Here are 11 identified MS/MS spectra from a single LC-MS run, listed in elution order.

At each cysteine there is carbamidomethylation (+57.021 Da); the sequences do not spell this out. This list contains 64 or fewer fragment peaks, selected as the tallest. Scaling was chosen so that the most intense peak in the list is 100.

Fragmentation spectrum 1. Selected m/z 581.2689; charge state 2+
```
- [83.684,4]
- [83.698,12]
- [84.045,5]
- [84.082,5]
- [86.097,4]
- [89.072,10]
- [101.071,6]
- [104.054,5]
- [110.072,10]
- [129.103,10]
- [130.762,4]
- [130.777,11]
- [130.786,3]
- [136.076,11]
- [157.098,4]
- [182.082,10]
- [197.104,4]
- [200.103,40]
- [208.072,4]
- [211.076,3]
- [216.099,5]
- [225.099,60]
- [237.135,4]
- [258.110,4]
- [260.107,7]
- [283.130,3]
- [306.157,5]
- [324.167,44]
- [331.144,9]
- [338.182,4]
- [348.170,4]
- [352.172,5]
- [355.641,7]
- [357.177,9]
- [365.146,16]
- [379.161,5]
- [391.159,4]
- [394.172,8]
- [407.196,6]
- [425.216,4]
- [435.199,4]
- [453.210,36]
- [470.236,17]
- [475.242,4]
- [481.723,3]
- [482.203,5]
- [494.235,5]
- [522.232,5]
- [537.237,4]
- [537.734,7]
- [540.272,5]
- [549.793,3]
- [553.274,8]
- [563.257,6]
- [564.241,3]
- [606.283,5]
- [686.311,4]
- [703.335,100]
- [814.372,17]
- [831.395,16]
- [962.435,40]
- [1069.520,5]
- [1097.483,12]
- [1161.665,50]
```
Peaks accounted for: 182.082: y1, 338.182: y2, 475.242: y3, 606.283: y4, 703.335: y5, 352.172: y5^2, 831.395: y6, 962.435: y7, 481.723: y7^2, 200.103: b2, 331.144: b3, 686.311: y5-NH3, 814.372: y6-NH3, 537.237: y8-NH3^2, 84.045: imm. Q-NH3, 101.071: imm. Q, 104.054: imm. M, 110.072: imm. H, 136.076: imm. Y
Leading candidate: AQMQPMHRY
Estimated confidence: very high, 99%
Mass error: +1.1 ppm; Protein: Transcription factor SOX-2 (SOX2, P48431); Residues: 192-200; Taxon: Homo sapiens

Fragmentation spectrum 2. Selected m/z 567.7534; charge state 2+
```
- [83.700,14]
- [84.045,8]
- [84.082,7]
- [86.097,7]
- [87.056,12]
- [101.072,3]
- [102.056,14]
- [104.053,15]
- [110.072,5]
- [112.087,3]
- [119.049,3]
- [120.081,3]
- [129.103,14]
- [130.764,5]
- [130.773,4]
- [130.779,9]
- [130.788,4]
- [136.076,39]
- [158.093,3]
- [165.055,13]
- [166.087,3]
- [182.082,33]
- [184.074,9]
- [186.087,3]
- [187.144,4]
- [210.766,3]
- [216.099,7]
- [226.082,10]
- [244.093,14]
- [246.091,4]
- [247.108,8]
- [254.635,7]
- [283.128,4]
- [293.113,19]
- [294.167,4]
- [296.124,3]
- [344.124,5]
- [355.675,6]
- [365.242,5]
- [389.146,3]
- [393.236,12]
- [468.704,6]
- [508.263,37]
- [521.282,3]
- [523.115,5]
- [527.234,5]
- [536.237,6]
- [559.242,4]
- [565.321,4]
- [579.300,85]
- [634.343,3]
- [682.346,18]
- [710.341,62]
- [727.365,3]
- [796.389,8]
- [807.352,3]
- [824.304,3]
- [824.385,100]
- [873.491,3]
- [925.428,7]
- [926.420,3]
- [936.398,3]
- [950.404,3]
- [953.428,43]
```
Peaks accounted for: 182.082: y1, 294.167: b2, 393.236: b3, 508.263: b4, 254.635: b4^2, 579.300: b5, 710.341: b6, 355.675: b6^2, 824.385: b7, 953.428: b8, 293.113: y2-H2O, 807.352: b7-NH3, 936.398: b8-NH3, 468.704: b8-NH3^2, 365.242: a3, 682.346: a6, 796.389: a7, 925.428: a8, 559.242: p-NH3^2, 216.099: internal NE-CO, 226.082: internal NE-H2O, 244.093: internal NE, 246.091: internal MN, 84.045: imm. E-H2O, 87.056: imm. N, 102.056: imm. E, 104.053: imm. M, 110.072: imm. H, 112.087: imm. R-NH3, 136.076: imm. Y
Leading candidate: RHVDAMNEY
Estimated confidence: very high, 99%
Mass error: -0.1 ppm; Protein: Tetratricopeptide repeat protein 14 (TTC14, Q96N46); Residues: 322-330; Taxon: Homo sapiens

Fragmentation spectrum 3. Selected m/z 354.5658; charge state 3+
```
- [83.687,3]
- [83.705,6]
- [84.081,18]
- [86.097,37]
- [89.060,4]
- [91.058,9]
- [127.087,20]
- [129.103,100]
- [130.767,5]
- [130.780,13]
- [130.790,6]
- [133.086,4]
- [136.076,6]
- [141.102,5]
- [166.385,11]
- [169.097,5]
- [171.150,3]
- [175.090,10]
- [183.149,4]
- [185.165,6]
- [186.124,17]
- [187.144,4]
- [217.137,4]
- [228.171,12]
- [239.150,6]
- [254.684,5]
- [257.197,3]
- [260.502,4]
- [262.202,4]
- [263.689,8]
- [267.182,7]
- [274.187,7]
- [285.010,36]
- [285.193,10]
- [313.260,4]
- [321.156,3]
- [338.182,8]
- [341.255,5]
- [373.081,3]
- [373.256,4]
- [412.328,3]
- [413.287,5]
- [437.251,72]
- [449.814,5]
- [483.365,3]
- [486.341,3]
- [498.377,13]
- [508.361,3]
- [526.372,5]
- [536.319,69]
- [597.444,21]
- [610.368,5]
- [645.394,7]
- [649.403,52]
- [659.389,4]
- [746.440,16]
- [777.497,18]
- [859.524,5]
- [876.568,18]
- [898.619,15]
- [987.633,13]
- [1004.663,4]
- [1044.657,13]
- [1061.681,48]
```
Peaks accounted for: 338.182: y2, 437.251: y3, 536.319: y4, 649.403: y5, 777.497: y6, 876.568: y7, 1004.663: y8, 186.124: b2, 285.193: b3, 413.287: b4, 526.372: b5, 263.689: b5^2, 321.156: y2-NH3, 987.633: y8-NH3, 169.097: b2-NH3, 267.182: b3-H2O, 508.361: b5-H2O, 254.684: b5-H2O^2, 257.197: a3, 498.377: a5, 1061.681: p, 228.171: internal KV, 341.255: internal VKL, 84.081: imm. K-NH3, 86.097: imm. L/I, 136.076: imm. Y
Leading candidate: GKVKLVVRY
Estimated confidence: very high, 99%
Mass error: -0.1 ppm; Protein: Protein lin-7 homolog C (LIN7C, Q9NUP9); Residues: 165-173; Taxon: Homo sapiens

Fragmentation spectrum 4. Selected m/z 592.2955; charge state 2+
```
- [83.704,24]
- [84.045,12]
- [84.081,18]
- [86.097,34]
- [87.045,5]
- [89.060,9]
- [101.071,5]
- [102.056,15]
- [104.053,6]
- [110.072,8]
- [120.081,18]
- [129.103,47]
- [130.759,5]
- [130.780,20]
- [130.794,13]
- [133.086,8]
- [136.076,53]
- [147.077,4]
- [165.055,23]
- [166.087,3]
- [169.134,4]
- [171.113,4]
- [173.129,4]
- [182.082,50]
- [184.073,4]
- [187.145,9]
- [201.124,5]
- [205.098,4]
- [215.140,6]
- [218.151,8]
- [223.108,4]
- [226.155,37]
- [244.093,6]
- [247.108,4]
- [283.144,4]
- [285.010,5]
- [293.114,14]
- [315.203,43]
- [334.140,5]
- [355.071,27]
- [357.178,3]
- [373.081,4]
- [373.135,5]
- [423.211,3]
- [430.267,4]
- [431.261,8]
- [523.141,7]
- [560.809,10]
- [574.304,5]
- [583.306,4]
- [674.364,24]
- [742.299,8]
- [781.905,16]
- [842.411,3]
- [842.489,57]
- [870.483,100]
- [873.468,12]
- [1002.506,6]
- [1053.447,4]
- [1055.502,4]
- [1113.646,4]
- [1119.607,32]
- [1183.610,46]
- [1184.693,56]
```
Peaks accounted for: 182.082: y1, 430.267: b4, 873.468: b8, 1002.506: b9, 293.114: y2-H2O, 84.045: imm. E-H2O, 84.081: imm. K-NH3, 86.097: imm. L/I, 102.056: imm. E, 136.076: imm. Y
Leading candidate: SKLTSLNEEY
Estimated confidence: high, 90%
Mass error: -0.3 ppm; Protein: DNA mismatch repair protein Msh2 (MSH2, P43246); Residues: 554-563; Taxon: Homo sapiens

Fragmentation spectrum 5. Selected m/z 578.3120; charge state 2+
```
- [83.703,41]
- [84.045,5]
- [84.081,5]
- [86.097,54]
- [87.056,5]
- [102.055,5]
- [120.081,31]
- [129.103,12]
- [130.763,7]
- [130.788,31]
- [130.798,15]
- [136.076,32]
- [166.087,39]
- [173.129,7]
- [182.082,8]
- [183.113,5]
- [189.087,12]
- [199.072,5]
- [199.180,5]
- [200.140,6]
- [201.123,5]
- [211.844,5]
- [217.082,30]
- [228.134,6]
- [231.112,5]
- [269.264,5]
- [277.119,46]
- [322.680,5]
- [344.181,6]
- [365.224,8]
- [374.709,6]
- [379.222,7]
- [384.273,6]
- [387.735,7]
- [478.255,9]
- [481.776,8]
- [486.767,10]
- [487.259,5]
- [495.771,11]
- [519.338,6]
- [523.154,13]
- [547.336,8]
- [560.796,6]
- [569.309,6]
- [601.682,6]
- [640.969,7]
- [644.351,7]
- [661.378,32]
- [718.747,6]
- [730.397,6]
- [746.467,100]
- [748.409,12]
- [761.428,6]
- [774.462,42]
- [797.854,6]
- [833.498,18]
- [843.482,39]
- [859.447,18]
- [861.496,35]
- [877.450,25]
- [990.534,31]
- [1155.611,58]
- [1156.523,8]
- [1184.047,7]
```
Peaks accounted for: 166.087: y1, 384.273: b3, 547.336: b4, 661.378: b5, 774.462: b6, 387.735: b6^2, 861.496: b7, 990.534: b8, 495.771: b8^2, 277.119: y2-H2O, 644.351: b5-NH3, 322.680: b5-NH3^2, 379.222: b6-NH3^2, 843.482: b7-H2O, 486.767: b8-H2O^2, 487.259: b8-NH3^2, 519.338: a4, 746.467: a6, 833.498: a7, 569.309: p-H2O^2, 1155.611: p, 173.129: internal IS-CO, 183.113: internal IS-H2O, 189.087: internal SE-CO, 199.072: internal SE-H2O, 200.140: internal NI-CO, 201.123: internal IS, 217.082: internal SE, 228.134: internal NI, 84.045: imm. E-H2O, 84.081: imm. K-NH3, 86.097: imm. L/I, 87.056: imm. N, 102.055: imm. E, 120.081: imm. F, 136.076: imm. Y
Leading candidate: RKVYNISEF
Estimated confidence: very high, 99%
Mass error: +0.9 ppm; Protein: Acyl-CoA (8-3)-desaturase (FADS1, O60427); Residues: 40-48; Taxon: Homo sapiens

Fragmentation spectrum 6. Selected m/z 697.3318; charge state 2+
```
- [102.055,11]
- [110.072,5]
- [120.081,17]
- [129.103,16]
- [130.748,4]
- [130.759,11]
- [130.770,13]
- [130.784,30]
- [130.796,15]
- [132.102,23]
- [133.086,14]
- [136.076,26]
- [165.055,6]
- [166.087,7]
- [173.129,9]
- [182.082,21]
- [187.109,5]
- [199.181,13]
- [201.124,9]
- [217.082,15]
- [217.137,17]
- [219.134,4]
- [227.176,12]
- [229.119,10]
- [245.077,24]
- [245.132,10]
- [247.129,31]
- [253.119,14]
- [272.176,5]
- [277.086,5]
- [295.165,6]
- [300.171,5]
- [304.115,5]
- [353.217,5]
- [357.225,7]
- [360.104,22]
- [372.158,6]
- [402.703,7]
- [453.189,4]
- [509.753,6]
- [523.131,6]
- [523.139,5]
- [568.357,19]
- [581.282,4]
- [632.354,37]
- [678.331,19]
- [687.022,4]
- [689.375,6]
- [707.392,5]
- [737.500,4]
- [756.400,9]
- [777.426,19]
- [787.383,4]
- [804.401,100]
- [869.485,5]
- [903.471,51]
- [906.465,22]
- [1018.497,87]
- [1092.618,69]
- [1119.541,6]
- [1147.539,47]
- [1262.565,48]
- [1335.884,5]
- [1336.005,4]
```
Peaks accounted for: 132.102: y1, 247.129: y2, 201.124: b2, 357.225: b3, 632.354: b5, 689.375: b6, 804.401: b7, 402.703: b7^2, 903.471: b8, 1018.497: b9, 509.753: b9^2, 1147.539: b10, 1262.565: b11, 229.119: y2-H2O, 787.383: b7-NH3, 173.129: a2, 1119.541: a10, 217.082: internal DE-CO, 245.077: internal DE, 360.104: internal DED, 102.055: imm. E, 120.081: imm. F
Leading candidate: VTRFQGDVDEDL
Estimated confidence: very high, 99%
Mass error: -2.2 ppm; Protein: E3 ubiquitin-protein ligase NRDP1 (RNF41, Q9H4P4); Residues: 5-16; Taxon: Homo sapiens

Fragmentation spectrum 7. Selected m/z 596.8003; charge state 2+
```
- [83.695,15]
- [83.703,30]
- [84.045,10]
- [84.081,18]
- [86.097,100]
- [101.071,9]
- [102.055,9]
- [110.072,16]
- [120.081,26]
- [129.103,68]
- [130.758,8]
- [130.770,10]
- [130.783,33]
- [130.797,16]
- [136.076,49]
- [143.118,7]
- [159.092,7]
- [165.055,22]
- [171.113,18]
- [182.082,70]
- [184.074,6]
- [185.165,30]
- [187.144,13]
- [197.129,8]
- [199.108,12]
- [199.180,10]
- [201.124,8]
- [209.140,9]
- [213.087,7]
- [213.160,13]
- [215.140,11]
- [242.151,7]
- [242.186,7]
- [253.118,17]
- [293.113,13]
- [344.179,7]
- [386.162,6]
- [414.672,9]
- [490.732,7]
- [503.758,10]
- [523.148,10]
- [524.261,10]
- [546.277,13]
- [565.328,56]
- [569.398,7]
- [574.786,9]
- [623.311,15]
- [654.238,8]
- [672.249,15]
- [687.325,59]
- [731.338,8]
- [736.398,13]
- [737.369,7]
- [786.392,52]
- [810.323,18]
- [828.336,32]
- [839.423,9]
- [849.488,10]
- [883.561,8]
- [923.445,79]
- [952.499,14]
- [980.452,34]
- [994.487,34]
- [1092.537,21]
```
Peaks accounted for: 524.261: y3, 687.325: y4, 786.392: y5, 923.445: y6, 994.487: y7, 546.277: y8^2, 199.108: b2, 171.113: a2, 242.151: a3, 110.072: imm. H, 136.076: imm. Y, 159.092: imm. W
Leading candidate: TPAHVYYRW
Estimated confidence: very high, 99%
Mass error: +2.9 ppm; Protein: U2 snRNP-associated SURP motif-containing protein (U2SURP, O15042); Residues: 467-475; Taxon: Homo sapiens

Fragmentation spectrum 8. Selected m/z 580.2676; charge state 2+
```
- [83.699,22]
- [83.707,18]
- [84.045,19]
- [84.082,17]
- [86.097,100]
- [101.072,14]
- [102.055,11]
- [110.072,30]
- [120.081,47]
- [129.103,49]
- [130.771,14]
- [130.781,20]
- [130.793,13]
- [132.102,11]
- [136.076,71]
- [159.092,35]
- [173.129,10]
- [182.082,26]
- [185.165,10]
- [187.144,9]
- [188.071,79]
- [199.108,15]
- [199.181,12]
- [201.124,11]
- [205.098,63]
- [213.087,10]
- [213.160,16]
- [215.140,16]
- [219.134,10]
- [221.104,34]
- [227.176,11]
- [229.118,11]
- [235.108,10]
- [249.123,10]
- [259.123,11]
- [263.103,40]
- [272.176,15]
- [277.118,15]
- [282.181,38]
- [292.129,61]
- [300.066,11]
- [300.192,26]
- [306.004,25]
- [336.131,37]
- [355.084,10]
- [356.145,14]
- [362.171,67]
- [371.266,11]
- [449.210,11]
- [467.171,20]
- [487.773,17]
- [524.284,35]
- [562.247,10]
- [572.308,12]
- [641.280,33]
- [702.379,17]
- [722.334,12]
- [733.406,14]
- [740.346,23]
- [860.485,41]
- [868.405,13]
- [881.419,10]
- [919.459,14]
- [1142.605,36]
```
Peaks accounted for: 205.098: y1, 292.129: y2, 199.108: b2, 641.280: b6, 740.346: b7, 868.405: b8, 722.334: b7-H2O, 84.045: imm. E-H2O, 101.072: imm. Q, 102.055: imm. E, 159.092: imm. W
Leading candidate: TPSPEEVQSW
Estimated confidence: very high, 99%
Mass error: +1.1 ppm; Protein: Regulator of G-protein signaling 19 (RGS19, P49795); Residues: 78-87; Taxon: Homo sapiens

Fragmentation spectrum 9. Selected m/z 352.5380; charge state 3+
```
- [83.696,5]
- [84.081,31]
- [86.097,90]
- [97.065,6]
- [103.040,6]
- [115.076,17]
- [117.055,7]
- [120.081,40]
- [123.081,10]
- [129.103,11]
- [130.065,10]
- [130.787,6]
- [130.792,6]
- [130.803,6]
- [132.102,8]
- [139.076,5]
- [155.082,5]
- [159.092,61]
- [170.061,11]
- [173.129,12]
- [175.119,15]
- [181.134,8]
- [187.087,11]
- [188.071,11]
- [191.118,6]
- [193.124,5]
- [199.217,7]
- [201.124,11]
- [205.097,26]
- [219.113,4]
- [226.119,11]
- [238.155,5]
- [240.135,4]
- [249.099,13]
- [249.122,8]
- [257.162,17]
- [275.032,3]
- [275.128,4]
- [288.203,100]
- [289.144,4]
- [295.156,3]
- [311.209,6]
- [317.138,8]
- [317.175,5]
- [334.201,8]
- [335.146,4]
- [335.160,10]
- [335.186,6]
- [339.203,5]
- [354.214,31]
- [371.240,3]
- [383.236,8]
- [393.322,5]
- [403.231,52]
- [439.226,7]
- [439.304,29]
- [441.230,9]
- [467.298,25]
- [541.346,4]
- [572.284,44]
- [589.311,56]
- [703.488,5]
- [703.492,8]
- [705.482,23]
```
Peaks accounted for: 175.119: y1, 288.203: y2, 403.231: y3, 589.311: y4, 295.156: y4^2, 257.162: b3, 354.214: b4, 467.298: b5, 572.284: y4-NH3, 240.135: b3-NH3, 439.304: a5, 155.082: internal GP, 226.119: internal AGP, 339.203: internal AGPI, 84.081: imm. K-NH3, 86.097: imm. L/I, 159.092: imm. W
Leading candidate: KAGPIWDLR
Estimated confidence: very high, 99%
Mass error: -0.2 ppm

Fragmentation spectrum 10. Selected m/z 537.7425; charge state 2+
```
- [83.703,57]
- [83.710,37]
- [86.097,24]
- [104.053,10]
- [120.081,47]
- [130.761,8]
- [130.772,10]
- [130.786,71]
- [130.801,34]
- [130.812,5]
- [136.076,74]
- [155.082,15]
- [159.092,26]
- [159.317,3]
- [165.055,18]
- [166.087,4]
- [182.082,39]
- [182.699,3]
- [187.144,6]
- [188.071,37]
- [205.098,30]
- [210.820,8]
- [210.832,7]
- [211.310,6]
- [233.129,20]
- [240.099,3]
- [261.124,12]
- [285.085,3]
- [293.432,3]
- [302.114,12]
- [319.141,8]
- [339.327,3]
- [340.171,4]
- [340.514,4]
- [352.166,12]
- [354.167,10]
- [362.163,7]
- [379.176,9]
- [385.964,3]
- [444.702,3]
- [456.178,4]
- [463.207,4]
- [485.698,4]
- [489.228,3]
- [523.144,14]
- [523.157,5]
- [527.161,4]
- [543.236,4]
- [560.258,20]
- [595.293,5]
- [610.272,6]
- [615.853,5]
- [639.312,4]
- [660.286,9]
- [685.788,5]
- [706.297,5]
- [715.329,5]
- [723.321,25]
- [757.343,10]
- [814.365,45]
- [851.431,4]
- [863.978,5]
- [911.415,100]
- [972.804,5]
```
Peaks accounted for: 205.098: y1, 352.166: y2, 489.228: y3, 660.286: y5, 757.343: y6, 379.176: y6^2, 814.365: y7, 911.415: y8, 261.124: b2, 723.321: b7, 362.163: b7^2, 706.297: b7-NH3, 233.129: a2, 155.082: internal PG, 560.258: internal PGPGNH, 120.081: imm. F, 136.076: imm. Y, 159.092: imm. W
Leading candidate: YPGPGNHFW
Estimated confidence: very high, 99%
Mass error: -1.4 ppm; Protein: G/T mismatch-specific thymine DNA glycosylase (TDG, Q13569); Residues: 152-160; Taxon: Homo sapiens

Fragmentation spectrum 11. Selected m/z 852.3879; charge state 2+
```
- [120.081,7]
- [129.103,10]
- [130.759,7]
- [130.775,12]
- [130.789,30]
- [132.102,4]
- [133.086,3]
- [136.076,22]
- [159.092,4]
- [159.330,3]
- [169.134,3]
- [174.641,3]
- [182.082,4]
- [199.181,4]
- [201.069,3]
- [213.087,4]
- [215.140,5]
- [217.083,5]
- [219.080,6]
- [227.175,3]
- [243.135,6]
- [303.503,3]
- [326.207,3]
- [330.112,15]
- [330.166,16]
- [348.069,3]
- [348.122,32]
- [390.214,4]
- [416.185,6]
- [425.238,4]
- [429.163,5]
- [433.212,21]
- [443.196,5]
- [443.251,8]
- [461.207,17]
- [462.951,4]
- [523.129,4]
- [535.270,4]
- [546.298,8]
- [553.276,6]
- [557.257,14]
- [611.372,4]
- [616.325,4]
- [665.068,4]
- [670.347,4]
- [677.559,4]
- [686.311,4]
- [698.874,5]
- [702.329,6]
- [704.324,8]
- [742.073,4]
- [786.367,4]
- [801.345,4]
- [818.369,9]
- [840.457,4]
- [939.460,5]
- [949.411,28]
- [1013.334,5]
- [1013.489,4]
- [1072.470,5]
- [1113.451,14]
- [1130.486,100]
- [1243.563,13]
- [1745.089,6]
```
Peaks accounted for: 182.082: y1, 702.329: y5, 1130.486: y9, 1243.563: y10, 219.080: b2, 348.122: b3, 461.207: b4, 786.367: b7, 1113.451: y9-NH3, 201.069: b2-H2O, 330.112: b3-H2O, 443.196: b4-H2O, 557.257: b10-NH3^2, 433.212: a4, 199.181: internal IL-CO, 213.087: internal PD, 215.140: internal EI-CO, 217.083: internal SE, 227.175: internal IL, 243.135: internal EI, 330.166: internal SEI, 390.214: internal KFN, 429.163: internal PDES, 443.251: internal SEIL, 704.324: internal PDESKF, 120.081: imm. F, 136.076: imm. Y
Leading candidate: MSEILPDESKFNMY
Estimated confidence: very high, 99%
Mass error: +1.8 ppm; Protein: Peroxisomal ATPase PEX1 (PEX1, O43933); Residues: 1113-1126; Taxon: Homo sapiens

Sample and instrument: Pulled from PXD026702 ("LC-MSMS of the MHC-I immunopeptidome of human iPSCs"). Sample from Homo sapiens. Cell pellets lysed in detergent buffer, MHC-I complexes immunoprecipitated with W6/32 beads, acid-eluted, peptides desalted on C18 stage tips; nanoLC C18 (56 or 106 min gradient) on Q Exactive HF, positive mode, top-20 DDA. Proteolytic digestion was not part of the sample preparation. Measured on Q Exactive HF.